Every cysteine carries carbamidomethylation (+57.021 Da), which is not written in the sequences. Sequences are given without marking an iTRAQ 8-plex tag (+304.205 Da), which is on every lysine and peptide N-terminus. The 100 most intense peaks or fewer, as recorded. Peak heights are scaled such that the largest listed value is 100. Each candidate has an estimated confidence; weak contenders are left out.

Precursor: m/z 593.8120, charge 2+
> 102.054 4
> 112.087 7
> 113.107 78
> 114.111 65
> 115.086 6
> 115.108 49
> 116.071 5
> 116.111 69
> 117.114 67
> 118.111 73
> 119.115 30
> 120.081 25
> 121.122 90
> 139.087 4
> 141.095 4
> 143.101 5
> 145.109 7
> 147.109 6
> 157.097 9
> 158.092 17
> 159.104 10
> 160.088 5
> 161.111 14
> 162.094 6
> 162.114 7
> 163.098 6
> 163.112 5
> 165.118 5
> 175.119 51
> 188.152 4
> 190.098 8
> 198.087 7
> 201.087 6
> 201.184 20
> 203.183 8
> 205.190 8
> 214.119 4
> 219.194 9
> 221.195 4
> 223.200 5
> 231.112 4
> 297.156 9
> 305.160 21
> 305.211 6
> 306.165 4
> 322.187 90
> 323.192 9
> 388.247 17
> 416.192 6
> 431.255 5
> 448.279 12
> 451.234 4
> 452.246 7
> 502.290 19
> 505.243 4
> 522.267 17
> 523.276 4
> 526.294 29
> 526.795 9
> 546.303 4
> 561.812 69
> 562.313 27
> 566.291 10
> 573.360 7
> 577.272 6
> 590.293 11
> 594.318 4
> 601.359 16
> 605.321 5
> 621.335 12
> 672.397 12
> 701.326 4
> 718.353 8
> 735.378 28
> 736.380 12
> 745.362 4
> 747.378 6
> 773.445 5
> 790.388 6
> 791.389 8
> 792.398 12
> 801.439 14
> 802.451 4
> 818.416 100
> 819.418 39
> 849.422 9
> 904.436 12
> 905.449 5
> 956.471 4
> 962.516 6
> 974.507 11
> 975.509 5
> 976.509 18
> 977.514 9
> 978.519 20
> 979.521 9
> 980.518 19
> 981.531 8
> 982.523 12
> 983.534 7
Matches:
- M[+15.9949]NVAEFR, probability 99%
Chemical formula: C44[13C]7H83N14[15N]O15S | Calculated mass: 1185.6119 Da | Intensity explained: 59% | Backbone bonds with an ion: 6 of 6 | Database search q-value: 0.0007 | Protein match: EF-hand domain-containing protein (PTTT1_LOCUS12905, A0A8J9SS84) | Neutral mass: 1185.609 Da | Residues the ladder does not order: none
Assigned peaks: Imm-E = 102.054, Imm-R-NH3 = 112.087, reporter = 113.107, reporter = 114.111, reporter = 115.108, reporter = 116.111, reporter = 117.114, reporter = 118.111, reporter = 119.115, reporter = 121.122, y1-NH3 = 158.092, y1 = 175.119, y2-NH3 = 305.160, tag ion = 305.211, y2-NH3 isotope = 306.165, y2 = 322.187, y2 isotope = 323.192, y3 = 451.234, b1 = 452.246, b2-CH4SO = 502.290, y4-NH3 = 505.243, y4 = 522.267, precursor-CH4SO^2 = 561.812, precursor-CH4SO^2 isotope = 562.313, b2 = 566.291, b3-CH4SO = 601.359, y5 = 621.335, b4-CH4SO = 672.397, y6-NH3 = 718.353, y6 = 735.378, y6 isotope = 736.380, b5-CH4SO = 801.439

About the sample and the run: The sample derives from Phaeodactylum tricornutum. Sample conditions: material: cells. Peptides were generated by digestion with trypsin. The instrument used was LTQ Orbitrap Velos.